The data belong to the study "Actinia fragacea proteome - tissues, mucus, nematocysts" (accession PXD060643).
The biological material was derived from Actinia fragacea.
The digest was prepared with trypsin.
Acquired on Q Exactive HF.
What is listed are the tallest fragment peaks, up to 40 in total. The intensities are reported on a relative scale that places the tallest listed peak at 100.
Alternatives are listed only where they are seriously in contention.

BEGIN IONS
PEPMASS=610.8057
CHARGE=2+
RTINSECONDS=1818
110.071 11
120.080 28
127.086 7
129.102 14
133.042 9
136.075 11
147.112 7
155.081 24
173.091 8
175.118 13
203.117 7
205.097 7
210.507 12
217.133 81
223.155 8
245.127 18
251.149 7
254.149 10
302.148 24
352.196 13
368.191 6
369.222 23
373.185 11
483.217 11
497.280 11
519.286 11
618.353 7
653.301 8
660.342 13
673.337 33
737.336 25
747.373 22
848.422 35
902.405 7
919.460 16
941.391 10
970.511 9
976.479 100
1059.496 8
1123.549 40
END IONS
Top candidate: PFGATSYQPPR
ID confidence: 99%
Monoisotopic mass: 1219.5986 Da | Mass error: -1.4 ppm | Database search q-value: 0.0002 | Residues whose order the peaks leave open: none
Assignments:
175.118 → y1
369.222 → y3
497.280 → y4
660.342 → y5
747.373 → y6
848.422 → y7
919.460 → y8
976.479 → y9
1123.549 → y10
245.127 → b2
302.148 → b3
373.185 → b4
352.196 → y3-NH3
217.133 → a2
155.081 → int. AT-H2O
173.091 → int. AT
205.097 → int. FG
120.080 → imm(F)
136.075 → imm(Y)